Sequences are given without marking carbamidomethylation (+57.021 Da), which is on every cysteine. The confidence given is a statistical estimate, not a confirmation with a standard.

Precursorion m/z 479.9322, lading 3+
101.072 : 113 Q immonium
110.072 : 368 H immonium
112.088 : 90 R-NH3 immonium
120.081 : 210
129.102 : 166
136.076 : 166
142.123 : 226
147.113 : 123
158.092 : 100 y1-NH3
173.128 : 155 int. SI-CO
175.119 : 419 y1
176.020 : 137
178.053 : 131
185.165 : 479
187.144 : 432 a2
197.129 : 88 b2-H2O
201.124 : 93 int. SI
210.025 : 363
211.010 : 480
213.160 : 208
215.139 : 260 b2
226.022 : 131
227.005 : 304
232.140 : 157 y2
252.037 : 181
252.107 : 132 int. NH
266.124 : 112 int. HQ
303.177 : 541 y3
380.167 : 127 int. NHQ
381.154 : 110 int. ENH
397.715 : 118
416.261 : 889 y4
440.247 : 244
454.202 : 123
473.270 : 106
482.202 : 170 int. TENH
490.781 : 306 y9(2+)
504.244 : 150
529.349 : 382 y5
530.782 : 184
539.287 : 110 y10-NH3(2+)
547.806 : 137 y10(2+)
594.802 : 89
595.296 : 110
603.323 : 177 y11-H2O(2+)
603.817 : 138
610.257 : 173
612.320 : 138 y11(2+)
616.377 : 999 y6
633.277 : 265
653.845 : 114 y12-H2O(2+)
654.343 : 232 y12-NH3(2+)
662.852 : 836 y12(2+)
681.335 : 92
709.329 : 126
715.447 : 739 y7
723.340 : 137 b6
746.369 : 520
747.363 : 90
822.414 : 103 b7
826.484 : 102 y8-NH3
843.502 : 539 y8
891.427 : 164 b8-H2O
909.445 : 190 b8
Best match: ITENHQVSIIAGR - 99%
Error: +0.8 ppm
Share of listed intensity explained: 63%
Bonds covered: 12 of 12
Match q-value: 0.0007
Order not fixed by the main ion series: none

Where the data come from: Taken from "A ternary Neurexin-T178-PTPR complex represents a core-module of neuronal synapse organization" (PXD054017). Organisms in this study: Mus musculus and Rattus norvegicus. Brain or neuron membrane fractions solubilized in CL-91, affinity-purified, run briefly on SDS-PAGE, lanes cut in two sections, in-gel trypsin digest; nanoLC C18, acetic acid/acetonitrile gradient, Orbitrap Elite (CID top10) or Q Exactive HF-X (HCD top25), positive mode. Sample details: genotype: T178B knockdown (shRNA); treatment: affinity purification with anti-PTPRS; method: Q Exactive HF-X, HCD top25. Protease used: trypsin.